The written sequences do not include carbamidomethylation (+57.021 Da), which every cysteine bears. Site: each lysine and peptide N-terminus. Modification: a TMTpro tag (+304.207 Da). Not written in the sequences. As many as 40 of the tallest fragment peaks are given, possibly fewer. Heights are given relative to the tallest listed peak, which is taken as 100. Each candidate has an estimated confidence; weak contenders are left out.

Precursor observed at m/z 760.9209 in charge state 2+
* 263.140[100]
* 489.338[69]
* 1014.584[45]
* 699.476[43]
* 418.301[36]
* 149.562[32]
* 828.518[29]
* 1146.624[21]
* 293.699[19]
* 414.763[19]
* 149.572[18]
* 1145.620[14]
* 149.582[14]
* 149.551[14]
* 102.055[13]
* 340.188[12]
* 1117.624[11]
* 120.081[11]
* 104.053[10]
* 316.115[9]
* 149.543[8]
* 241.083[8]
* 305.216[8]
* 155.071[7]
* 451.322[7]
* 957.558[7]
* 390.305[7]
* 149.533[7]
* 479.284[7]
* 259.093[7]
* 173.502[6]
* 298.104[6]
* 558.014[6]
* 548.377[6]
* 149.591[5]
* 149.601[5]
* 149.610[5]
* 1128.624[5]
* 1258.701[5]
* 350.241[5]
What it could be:
  IAPLEEGMLPF (firm)
Calculated monoisotopic mass: 1519.8281 Da; Precursor error: -0.6 ppm; Cleavages seen: 8 of 10; Protein: Electrogenic aspartate/glutamate antiporter SLC25A13, mitochondrial (Slc25a13, Q9QXX4); Taxon: Mus musculus; Observed mass: 1519.827 Da; Specificity: one end was not made by the enzyme
Fragment assignments:
102.06 Imm-E
104.05 Imm-M
120.08 Imm-F
241.08 internal EE-H2O
259.09 internal EE
263.14 y_2
298.10 internal EEG-H2O
305.22 cleaved tag
316.12 internal EEG
340.19 internal PLE
390.31 a_1
418.30 b_1
489.34 b_2
699.48 b_4
828.52 b_5
957.56 b_6
1014.58 b_7
1117.62 a_8
1145.62 b_8
1258.70 b_9

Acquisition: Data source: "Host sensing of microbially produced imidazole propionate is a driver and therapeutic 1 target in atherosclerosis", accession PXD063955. Origin (species): Mus musculus. The proteins had been digested by trypsin. Which instrument and fragmentation? Orbitrap Fusion and HCD.